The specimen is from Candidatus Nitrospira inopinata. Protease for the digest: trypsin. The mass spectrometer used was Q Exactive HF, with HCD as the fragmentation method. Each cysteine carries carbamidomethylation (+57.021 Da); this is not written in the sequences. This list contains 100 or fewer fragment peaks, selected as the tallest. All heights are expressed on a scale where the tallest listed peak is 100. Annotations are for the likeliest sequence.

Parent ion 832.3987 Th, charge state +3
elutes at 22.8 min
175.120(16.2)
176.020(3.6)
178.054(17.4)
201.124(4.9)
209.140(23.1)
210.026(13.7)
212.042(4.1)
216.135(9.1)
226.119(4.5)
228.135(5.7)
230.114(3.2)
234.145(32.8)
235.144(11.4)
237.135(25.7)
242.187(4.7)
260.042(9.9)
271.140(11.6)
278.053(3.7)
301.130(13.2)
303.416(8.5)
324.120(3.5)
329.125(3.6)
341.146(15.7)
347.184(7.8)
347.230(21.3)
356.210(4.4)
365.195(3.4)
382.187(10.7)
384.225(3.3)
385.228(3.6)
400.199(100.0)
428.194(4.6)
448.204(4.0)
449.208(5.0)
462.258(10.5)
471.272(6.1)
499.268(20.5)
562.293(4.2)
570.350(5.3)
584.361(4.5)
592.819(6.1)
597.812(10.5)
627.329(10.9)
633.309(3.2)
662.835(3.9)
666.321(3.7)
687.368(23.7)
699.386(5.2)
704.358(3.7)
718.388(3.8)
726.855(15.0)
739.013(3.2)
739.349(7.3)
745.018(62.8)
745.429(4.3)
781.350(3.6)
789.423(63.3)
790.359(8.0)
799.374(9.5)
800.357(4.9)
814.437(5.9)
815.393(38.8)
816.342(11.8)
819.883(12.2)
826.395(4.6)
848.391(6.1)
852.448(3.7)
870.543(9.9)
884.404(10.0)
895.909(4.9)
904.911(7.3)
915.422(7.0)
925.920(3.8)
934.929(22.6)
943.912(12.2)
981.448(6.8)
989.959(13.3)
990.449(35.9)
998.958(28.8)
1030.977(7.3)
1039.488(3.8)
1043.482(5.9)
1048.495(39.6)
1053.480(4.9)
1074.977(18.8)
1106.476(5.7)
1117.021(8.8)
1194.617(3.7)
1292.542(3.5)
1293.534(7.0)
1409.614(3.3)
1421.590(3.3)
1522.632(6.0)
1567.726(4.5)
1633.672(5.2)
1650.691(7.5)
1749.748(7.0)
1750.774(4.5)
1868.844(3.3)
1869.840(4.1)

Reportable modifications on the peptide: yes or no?
No, none to report.

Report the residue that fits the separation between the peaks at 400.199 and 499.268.
For a gap of 99.069, the match is valine (V), with residue mass 99.068.

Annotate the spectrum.
ion	m/z
internal LS	201.124
internal HV-CO	209.140
y2-H2O	216.135
internal PQ	226.119
internal VQ	228.135
internal QT	230.114
y2	234.145
a2	235.144
internal HV	237.135
internal YH	301.130
internal PQD	341.146
y3	347.230
internal HVQ	365.195
b3-H2O	382.187
b3	400.199
y4	462.258
a4	471.272
b4	499.268
y10++	597.812
b5	627.329
y6	687.368
y12++	726.855
y19+++	745.018
y20+++	799.374
y14++	819.883
prec-H2O+++	826.395
y15++	884.404
b15-H2O++	895.909
b15++	904.911
y16-H2O++	925.920
y16++	934.929
y17-H2O++	989.959
y17-NH3++	990.449
y17++	998.958
y18-H2O++	1039.488
b9	1043.482
y18++	1048.495
b18++	1074.977
y19++	1117.021
y10	1194.617
y13	1567.726
y15-NH3	1750.774
y16	1868.844
y16 isotope	1869.840

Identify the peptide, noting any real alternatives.
VYHVQTEADEEYRSTPQDLSK
Estimated confidence: 0.99